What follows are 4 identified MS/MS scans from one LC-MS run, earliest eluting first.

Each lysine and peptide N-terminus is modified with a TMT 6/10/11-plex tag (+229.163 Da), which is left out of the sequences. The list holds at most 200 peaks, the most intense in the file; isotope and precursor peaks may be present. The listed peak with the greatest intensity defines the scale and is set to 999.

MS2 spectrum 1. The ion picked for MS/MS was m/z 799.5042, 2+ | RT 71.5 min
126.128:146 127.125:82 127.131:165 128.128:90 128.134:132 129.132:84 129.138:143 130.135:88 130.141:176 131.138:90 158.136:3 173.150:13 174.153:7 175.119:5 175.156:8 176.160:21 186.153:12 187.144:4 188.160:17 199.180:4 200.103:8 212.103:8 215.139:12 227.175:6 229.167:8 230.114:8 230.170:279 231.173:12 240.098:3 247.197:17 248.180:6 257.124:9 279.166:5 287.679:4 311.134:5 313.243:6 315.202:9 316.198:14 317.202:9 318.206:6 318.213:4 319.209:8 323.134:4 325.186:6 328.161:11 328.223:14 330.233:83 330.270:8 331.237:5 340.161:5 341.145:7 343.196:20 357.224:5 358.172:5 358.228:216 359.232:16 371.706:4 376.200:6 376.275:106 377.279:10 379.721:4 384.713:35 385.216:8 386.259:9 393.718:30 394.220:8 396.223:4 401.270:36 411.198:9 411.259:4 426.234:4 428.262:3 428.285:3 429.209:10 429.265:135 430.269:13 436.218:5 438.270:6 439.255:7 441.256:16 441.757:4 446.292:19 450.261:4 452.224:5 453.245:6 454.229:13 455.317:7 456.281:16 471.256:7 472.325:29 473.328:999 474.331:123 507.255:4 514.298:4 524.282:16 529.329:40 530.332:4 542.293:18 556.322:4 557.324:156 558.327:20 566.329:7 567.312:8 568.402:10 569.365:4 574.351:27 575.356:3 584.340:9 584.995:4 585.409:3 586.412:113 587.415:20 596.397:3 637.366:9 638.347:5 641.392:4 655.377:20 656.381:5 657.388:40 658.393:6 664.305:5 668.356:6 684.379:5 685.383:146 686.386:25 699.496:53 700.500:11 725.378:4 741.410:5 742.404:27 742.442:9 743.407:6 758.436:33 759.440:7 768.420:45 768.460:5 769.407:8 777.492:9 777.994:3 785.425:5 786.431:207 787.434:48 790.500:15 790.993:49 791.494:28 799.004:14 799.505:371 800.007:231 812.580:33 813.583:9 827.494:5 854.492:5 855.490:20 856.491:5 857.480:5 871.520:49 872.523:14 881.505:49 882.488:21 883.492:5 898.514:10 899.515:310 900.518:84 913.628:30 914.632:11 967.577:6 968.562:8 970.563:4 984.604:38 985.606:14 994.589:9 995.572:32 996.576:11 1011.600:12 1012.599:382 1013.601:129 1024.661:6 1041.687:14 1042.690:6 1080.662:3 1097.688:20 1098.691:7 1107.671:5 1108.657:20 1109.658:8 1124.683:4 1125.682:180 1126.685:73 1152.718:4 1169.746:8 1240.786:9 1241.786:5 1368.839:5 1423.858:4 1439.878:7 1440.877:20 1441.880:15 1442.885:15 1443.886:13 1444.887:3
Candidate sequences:
* QAQQTLLIPK - 99%
Error: -1.9 ppm; Share of listed intensity explained: 88%; Species: Drosophila melanogaster; Precursor neutral mass: 1596.994 Da; Residues the ladder does not order: none
Peak annotations:
376.275 y1
473.328 y2
586.412 y3
699.496 y4
812.580 y5
913.628 y6
1041.687 y7
1169.746 y8
1240.786 y9
358.228 b1
429.265 b2
557.324 b3
685.383 b4
786.431 b5
899.515 b6
1012.599 b7
1125.682 b8
455.317 y2-H2O
568.402 y3-H2O
1024.661 y7-NH3
1152.718 y8-NH3
411.259 b2-H2O
668.356 b4-NH3
768.420 b5-H2O
769.407 b5-NH3
881.505 b6-H2O
882.488 b6-NH3
994.589 b7-H2O
995.572 b7-NH3
1107.671 b8-H2O
1108.657 b8-NH3
330.233 a1
401.270 a2
529.329 a3
657.388 a4
758.436 a5
871.520 a6
984.604 a7
1097.688 a8
790.500 prec-H2O++
790.993 prec-NH3++
799.505 prec++
187.144 internal TL-CO
199.180 internal LL-CO
200.103 internal AQ
212.103 internal QT-H2O
215.139 internal TL
227.175 internal LL
230.114 internal QT
257.124 internal QQ
325.186 internal QTL-H2O
328.161 internal AQQ
328.223 internal TLL
340.161 internal QQT-H2O
343.196 internal QTL
358.172 internal QQT
429.209 internal AQQT
456.281 internal QTLL
471.256 internal QQTL
230.170 intact tag
126.128 reporter
127.125 reporter
127.131 reporter
128.128 reporter
128.134 reporter
129.132 reporter
129.138 reporter
130.135 reporter
130.141 reporter
131.138 reporter
231.173 intact tag iso1
331.237 a1 iso1
359.232 b1 iso1
377.279 y1 iso1
430.269 b2 iso1
474.331 y2 iso1
530.332 a3 iso1
558.327 b3 iso1
587.415 y3 iso1
658.393 a4 iso1
686.386 b4 iso1
700.500 y4 iso1
759.440 a5 iso1
787.434 b5 iso1
791.494 prec-NH3++ iso1
800.007 prec++ iso1
813.583 y5 iso1
872.523 a6 iso1
883.492 b6-NH3 iso1
900.518 b6 iso1
914.632 y6 iso1
985.606 a7 iso1
996.576 b7-NH3 iso1
1013.601 b7 iso1
1042.690 y7 iso1
1098.691 a8 iso1
1109.658 b8-NH3 iso1
1126.685 b8 iso1
1241.786 y9 iso1

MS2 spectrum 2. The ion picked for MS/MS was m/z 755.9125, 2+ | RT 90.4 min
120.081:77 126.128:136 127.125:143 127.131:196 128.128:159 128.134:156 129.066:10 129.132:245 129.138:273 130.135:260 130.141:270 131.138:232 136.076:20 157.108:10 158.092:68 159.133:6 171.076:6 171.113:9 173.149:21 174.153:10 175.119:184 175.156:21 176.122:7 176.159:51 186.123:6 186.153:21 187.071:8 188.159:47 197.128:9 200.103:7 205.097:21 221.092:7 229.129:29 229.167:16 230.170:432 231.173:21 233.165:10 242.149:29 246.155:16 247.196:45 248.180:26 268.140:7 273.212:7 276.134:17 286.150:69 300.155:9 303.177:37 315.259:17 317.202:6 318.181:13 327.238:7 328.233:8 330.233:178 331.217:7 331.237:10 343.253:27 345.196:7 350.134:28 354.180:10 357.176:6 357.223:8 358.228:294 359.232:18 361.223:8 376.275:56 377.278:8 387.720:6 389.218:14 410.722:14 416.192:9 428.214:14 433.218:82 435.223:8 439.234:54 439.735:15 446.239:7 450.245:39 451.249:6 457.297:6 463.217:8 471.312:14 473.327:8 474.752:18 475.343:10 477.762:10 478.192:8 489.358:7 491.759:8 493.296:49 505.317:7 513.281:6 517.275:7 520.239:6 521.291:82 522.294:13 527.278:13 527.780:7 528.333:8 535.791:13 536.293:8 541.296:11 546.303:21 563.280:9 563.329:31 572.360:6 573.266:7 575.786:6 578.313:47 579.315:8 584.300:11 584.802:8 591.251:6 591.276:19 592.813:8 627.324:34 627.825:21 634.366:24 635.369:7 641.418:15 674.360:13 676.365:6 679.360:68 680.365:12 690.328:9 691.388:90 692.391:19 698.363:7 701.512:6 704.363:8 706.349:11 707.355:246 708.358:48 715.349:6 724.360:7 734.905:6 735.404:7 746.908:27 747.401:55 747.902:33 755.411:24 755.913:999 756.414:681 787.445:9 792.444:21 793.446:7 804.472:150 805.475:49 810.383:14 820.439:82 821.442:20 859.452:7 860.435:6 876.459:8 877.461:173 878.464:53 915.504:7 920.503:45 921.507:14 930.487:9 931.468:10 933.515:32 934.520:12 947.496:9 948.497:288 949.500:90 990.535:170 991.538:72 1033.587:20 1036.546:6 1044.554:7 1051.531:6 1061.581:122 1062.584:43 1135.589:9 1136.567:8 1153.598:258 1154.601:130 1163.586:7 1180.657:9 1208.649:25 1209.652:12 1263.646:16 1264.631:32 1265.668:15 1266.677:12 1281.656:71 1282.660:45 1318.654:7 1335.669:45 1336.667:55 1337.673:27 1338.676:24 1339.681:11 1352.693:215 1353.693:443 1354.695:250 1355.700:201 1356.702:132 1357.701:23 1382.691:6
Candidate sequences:
* QYGEIGALFGAR - 99%
Error: -2.5 ppm; Share of listed intensity explained: 76%; Species: Drosophila melanogaster; Precursor neutral mass: 1509.810 Da; Residues the ladder does not order: none
Peak annotations:
175.119 y1
246.155 y2
303.177 y3
450.245 y4
563.329 y5
634.366 y6
691.388 y7
804.472 y8
933.515 y9
990.535 y10
1153.598 y11
358.228 b1
521.291 b2
578.313 b3
707.355 b4
820.439 b5
877.461 b6
948.497 b7
1061.581 b8
1208.649 b9
1265.668 b10
157.108 y1-H2O
158.092 y1-NH3
229.129 y2-NH3
286.150 y3-NH3
433.218 y4-NH3
546.303 y5-NH3
674.360 y7-NH3
787.445 y8-NH3
915.504 y9-H2O
1135.589 y11-H2O
1136.567 y11-NH3
690.328 b4-NH3
859.452 b6-H2O
860.435 b6-NH3
930.487 b7-H2O
931.468 b7-NH3
1044.554 b8-NH3
330.233 a1
493.296 a2
679.360 a4
792.444 a5
920.503 a7
1033.587 a8
1180.657 a9
746.908 prec-H2O++
747.401 prec-NH3++
755.913 prec++
129.066 internal GA
171.113 internal IG
187.071 internal GE
205.097 internal FG
221.092 internal YG
242.149 internal IGA
276.134 internal FGA
300.155 internal GEI
318.181 internal LFG
350.134 internal YGE
357.176 internal GEIG
389.218 internal GALF
463.217 internal YGEI
120.081 Imm-F
136.076 Imm-Y
230.170 intact tag
126.128 reporter
127.125 reporter
127.131 reporter
128.128 reporter
128.134 reporter
129.132 reporter
129.138 reporter
130.135 reporter
130.141 reporter
131.138 reporter
176.122 y1 iso1
231.173 intact tag iso1
331.237 a1 iso1
359.232 b1 iso1
451.249 y4 iso1
522.294 b2 iso1
579.315 b3 iso1
635.369 y6 iso1
680.365 a4 iso1
692.391 y7 iso1
708.358 b4 iso1
747.902 prec-NH3++ iso1
756.414 prec++ iso1
793.446 a5 iso1
805.475 y8 iso1
821.442 b5 iso1
878.464 b6 iso1
921.507 a7 iso1
934.520 y9 iso1
949.500 b7 iso1
991.538 y10 iso1
1062.584 b8 iso1
1154.601 y11 iso1
1209.652 b9 iso1
1266.677 b10 iso1

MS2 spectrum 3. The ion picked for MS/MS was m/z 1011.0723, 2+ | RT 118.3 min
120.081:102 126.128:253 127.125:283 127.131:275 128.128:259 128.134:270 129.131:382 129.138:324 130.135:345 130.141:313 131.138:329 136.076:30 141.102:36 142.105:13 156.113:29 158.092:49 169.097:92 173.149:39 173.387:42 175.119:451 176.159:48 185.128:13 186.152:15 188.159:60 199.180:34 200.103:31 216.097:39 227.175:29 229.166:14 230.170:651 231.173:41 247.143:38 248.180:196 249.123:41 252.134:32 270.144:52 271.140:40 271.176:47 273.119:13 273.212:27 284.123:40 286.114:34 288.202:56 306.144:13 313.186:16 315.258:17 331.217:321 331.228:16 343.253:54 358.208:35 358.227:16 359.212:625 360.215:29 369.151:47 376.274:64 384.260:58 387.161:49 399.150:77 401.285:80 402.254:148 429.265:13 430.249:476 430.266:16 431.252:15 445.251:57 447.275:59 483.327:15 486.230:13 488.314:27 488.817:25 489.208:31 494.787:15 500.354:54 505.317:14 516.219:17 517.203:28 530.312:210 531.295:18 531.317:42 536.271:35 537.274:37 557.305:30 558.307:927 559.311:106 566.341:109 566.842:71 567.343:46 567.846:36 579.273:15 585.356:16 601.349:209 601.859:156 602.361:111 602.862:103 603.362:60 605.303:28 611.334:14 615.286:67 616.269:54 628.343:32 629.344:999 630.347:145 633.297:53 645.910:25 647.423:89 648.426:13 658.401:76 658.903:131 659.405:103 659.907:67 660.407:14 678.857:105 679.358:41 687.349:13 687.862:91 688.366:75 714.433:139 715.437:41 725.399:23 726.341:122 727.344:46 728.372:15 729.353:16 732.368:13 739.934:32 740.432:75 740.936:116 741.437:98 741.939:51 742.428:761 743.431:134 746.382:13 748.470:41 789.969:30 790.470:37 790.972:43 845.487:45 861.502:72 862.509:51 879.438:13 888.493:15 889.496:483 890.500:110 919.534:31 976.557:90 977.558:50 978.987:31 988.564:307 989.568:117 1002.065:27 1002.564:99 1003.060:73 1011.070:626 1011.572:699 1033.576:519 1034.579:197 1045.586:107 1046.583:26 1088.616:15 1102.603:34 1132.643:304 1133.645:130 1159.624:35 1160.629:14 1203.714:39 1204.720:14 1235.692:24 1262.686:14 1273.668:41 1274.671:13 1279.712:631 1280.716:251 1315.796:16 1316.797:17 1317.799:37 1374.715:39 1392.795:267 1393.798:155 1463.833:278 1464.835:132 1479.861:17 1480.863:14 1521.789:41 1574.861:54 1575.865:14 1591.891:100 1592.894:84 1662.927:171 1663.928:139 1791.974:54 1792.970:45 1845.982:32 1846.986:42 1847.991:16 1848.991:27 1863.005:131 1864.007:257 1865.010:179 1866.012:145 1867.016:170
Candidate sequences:
* EAQAIFVGGGNTFVLLR - 99%
Error: -0.4 ppm; Share of listed intensity explained: 76%; Species: Drosophila melanogaster; Precursor neutral mass: 2020.130 Da; Residues the ladder does not order: none
Peak annotations:
175.119 y1
288.202 y2
401.285 y3
500.354 y4
647.423 y5
748.470 y6
919.534 y8
976.557 y9
1033.576 y10
1132.643 y11
1279.712 y12
1392.795 y13
1463.833 y14
1591.891 y15
1662.927 y16
359.212 b1
430.249 b2
558.307 b3
629.344 b4
742.428 b5
889.496 b6
988.564 b7
1045.586 b8
1102.603 b9
1159.624 b10
1273.668 b11
1374.715 b12
1521.789 b13
158.092 y1-NH3
271.176 y2-NH3
384.260 y3-NH3
483.327 y4-NH3
845.487 y7-NH3
1262.686 y12-NH3
1574.861 y15-NH3
611.334 b4-H2O
725.399 b5-NH3
331.217 a1
402.254 a2
530.312 a3
601.349 a4
714.433 a5
861.502 a6
1002.065 prec-H2O++
1002.564 prec-NH3++
1011.070 prec++
185.128 internal AI
199.180 internal LL-CO
200.103 internal AQ
216.097 internal NT
227.175 internal LL
247.143 internal FV
249.123 internal TF
271.140 internal AQA
273.119 internal GNT
286.114 internal GGGN
313.186 internal QAI
120.081 Imm-F
230.170 intact tag
126.128 reporter
127.125 reporter
127.131 reporter
128.128 reporter
128.134 reporter
129.131 reporter
129.138 reporter
130.135 reporter
130.141 reporter
131.138 reporter
231.173 intact tag iso1
360.215 b1 iso1
431.252 b2 iso1
531.317 a3 iso1
559.311 b3 iso1
630.347 b4 iso1
648.426 y5 iso1
715.437 a5 iso1
743.431 b5 iso1
862.509 a6 iso1
890.500 b6 iso1
977.558 y9 iso1
989.568 b7 iso1
1003.060 prec-NH3++ iso1
1011.572 prec++ iso1
1034.579 y10 iso1
1046.583 b8 iso1
1133.645 y11 iso1
1160.629 b10 iso1
1274.671 b11 iso1
1280.716 y12 iso1
1393.798 y13 iso1
1464.835 y14 iso1
1575.865 y15-NH3 iso1
1592.894 y15 iso1
1663.928 y16 iso1

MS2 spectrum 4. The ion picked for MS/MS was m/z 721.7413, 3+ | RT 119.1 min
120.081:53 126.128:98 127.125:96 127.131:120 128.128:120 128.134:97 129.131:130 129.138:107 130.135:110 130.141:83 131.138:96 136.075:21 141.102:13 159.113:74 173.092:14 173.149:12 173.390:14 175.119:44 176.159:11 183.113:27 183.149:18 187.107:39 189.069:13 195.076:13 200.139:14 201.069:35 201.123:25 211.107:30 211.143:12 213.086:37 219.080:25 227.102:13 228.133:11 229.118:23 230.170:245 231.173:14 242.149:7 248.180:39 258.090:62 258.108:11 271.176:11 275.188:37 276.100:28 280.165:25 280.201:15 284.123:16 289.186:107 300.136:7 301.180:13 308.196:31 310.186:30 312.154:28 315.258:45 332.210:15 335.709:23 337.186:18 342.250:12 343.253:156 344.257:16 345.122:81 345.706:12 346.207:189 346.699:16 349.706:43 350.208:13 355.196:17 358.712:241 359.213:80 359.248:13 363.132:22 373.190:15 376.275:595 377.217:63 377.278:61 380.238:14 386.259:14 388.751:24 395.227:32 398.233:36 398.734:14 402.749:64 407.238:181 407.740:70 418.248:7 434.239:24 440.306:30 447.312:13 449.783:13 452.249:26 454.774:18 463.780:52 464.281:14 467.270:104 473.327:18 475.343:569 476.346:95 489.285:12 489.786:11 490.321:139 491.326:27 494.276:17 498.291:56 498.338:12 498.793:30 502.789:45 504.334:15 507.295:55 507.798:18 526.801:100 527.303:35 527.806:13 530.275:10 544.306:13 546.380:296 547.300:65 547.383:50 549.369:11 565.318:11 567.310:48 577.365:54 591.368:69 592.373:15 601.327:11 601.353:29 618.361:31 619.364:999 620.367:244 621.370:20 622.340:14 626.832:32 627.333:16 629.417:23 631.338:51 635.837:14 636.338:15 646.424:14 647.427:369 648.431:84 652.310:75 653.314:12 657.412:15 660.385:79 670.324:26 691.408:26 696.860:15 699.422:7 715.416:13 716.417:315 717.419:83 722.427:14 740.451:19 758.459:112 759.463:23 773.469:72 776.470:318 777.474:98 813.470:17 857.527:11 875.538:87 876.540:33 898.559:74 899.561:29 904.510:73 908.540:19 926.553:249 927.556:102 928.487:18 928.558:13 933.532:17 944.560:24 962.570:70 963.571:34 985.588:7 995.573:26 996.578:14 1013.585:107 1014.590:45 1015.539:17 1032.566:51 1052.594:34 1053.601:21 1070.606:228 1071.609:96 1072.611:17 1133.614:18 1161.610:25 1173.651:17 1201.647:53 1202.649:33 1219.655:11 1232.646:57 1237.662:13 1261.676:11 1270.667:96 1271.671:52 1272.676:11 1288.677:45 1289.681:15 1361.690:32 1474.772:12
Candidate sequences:
* IFEPPLSGMSVETAVK - 99%
Error: -1.9 ppm; Share of listed intensity explained: 71%; Species: Drosophila melanogaster; Precursor neutral mass: 2162.202 Da; Residues the ladder does not order: none
Peak annotations:
376.275 y1
475.343 y2
546.380 y3
647.427 y4
776.470 y5
875.538 y6
962.570 y7
1237.662 y10
343.253 b1
490.321 b2
619.364 b3
716.417 b4
813.470 b5
926.553 b6
1013.585 b7
1070.606 b8
1201.647 b9
1288.677 b10
359.248 y1-NH3
629.417 y4-H2O
758.459 y5-H2O
857.527 y6-H2O
944.560 y7-H2O
1133.614 y9-NH3
567.310 y9-NH3++
1219.655 y10-H2O
601.353 b3-H2O
908.540 b6-H2O
995.573 b7-H2O
1052.594 b8-H2O
1270.667 b10-H2O
315.258 a1
591.368 a3
898.559 a6
985.588 a7
1173.651 a9
159.113 internal SV-CO
173.092 internal TA
183.113 internal LS-H2O
183.149 internal PL-CO
187.107 internal SV
189.069 internal GM
201.069 internal MS-H2O
201.123 internal LS
211.107 internal VE-H2O
211.143 internal PL
219.080 internal MS
227.102 internal EP
229.118 internal VE
258.090 internal SGM-H2O
276.100 internal SGM
308.196 internal PPL
355.196 internal PLSG
363.132 internal SGMS
395.227 internal PPLS
452.249 internal PPLSG
120.081 Imm-F
230.170 intact tag
126.128 reporter
127.125 reporter
127.131 reporter
128.128 reporter
128.134 reporter
129.131 reporter
129.138 reporter
130.135 reporter
130.141 reporter
131.138 reporter
231.173 intact tag iso1
344.257 b1 iso1
377.278 y1 iso1
476.346 y2 iso1
491.326 b2 iso1
547.383 y3 iso1
592.373 a3 iso1
620.367 b3 iso1
621.370 b3 iso2
648.431 y4 iso1
717.419 b4 iso1
759.463 y5-H2O iso1
777.474 y5 iso1
876.540 y6 iso1
899.561 a6 iso1
927.556 b6 iso1
928.558 b6 iso2
963.571 y7 iso1
996.578 b7-H2O iso1
1014.590 b7 iso1
1053.601 b8-H2O iso1
1071.609 b8 iso1
1072.611 b8 iso2
1202.649 b9 iso1
1271.671 b10-H2O iso1
1272.676 b10-H2O iso2
1289.681 b10 iso1

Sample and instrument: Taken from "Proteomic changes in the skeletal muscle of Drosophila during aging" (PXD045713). Sample species: Drosophila melanogaster. The sample: run type: fraction series; strain: w1118; material: thorax (skeletal muscle), male; mixed conditions: age 1 week and 8 weeks; fraction: 1. Enzyme used for proteolysis: trypsin. The fragmentation method was HCD, and the measurements were made on Orbitrap Fusion.